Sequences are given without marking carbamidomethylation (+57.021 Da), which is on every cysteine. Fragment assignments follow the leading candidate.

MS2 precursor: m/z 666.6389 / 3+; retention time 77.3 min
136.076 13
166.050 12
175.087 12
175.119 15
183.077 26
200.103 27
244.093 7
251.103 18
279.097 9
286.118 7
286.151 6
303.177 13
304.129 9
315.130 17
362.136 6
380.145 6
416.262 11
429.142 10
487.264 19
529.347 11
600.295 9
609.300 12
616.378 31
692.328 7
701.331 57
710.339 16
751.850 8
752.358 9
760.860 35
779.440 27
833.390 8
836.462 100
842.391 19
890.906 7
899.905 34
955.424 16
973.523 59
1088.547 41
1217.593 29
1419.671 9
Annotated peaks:
ion	m/z
y1	175.119
y2	303.177
y3	416.262
y4	529.347
y5	616.378
y6	779.440
y7	836.462
y8	973.523
y8^2	487.264
y9	1088.547
y10	1217.593
y10^2	609.300
y11	1419.671
y11^2	710.339
y12^2	760.860
y13^2	842.391
y14^2	899.905
b2	200.103
b3	315.130
y2-NH3	286.151
y10-H2O^2	600.295
y11-H2O^2	701.331
y12-H2O^2	751.850
y13-H2O^2	833.390
y14-H2O^2	890.906
y15-NH3^2	955.424
b2-NH3	183.077
int(QD)	244.093
int(YS)	251.103
int(DY)	279.097
int(TW(ox)-H2O)	286.118
int(TW(ox))	304.129
int(DYT-H2O)	362.136
int(DYT)	380.145
immonium Y	136.076
Best candidate: AQDYTW(ox)EDHGYSLIQR
Match confidence: 0.90
Mods: oxidation on W6 | Monoisotopic mass: 1996.8915 Da | Precursor mass error: +1.7 ppm | Share of listed intensity explained: 94% | Bond coverage: 14 of 15 | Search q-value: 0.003 | Source protein: Sestrin-2 (SESN2, P58004) | Location: 339-354 | Taxon: Homo sapiens | Measured neutral mass: 1996.895 Da | Order not fixed by the main ion series: A1-Q2

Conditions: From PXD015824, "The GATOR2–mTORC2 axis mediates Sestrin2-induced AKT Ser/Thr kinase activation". The sample derives from Homo sapiens. Sample details: strain: HepG2; material: cell lysate; extract: anti-Flag pull-down; time: 24 h after adenovirus. The peptides come from proteins digested with trypsin. Acquisition: HCD on Orbitrap Fusion.